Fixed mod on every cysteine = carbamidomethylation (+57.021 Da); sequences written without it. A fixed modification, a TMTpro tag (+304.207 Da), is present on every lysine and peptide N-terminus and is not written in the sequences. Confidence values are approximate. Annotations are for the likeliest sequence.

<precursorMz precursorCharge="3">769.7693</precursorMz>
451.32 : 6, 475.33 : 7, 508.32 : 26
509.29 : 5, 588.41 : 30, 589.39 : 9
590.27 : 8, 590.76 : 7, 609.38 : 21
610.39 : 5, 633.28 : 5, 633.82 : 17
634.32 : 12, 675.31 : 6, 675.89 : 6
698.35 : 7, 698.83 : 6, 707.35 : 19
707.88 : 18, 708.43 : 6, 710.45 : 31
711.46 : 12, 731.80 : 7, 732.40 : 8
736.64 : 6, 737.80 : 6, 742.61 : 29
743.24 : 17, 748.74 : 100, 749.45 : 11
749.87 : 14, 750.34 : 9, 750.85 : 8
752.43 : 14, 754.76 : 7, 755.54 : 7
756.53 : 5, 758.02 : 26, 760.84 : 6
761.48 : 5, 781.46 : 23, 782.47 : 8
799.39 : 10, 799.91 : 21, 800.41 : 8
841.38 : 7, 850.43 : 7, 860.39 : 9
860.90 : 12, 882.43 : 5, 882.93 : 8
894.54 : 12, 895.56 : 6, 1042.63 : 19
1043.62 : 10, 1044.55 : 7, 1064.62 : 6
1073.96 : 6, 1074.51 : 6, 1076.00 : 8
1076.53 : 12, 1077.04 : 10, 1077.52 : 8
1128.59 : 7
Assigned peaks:
| m/z | ion |
|---|---|
| 451.32 | y1 |
| 475.33 | b2 |
| 508.32 | y2 |
| 509.29 | y2 iso1 |
| 588.41 | b3 |
| 589.39 | b3 iso1 |
| 609.38 | y3 |
| 610.39 | y3 iso1 |
| 634.32 | b10^2 |
| 707.35 | b11^2 |
| 710.45 | y4 |
| 711.46 | y4 iso1 |
| 781.46 | y5 |
| 782.47 | y5 iso1 |
| 799.91 | b13^2 |
| 860.39 | y14^2 |
| 894.54 | y6 |
| 895.56 | y6 iso1 |
| 1042.63 | b8 |
| 1043.62 | b8 iso1 |
| 1128.59 | y8 |
Peptide candidates:
1. GLIPAGTQHSM[+15.9949]IATTGK [confident, 99%]
Cleavages seen: 11 of 16; Protein's organism: Homo sapiens; Measured neutral mass: 2306.286 Da

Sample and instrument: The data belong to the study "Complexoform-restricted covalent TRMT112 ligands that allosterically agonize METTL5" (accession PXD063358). The origin of the sample is Homo sapiens. Recorded for this sample: strain: Ramos; material: cells; extract: streptavidin enrichment of probe-labelled proteins (protein-directed ABPP); method: TMT multiplex, MS3, Orbitrap; multiplexed conditions: DMSO or competitors FWG-1A, FWG-1B, FWG-2A, FWG-2B (50 µM, 3 h) followed by alkyne probes FWG-3A, FWG-3B, FWG-4A, FWG-4B (10 µM, 1 h); fraction: 09. The enzyme used for digestion was trypsin. The experiment used CID for fragmentation. Fragment m/z values are accurate only to about 0.5.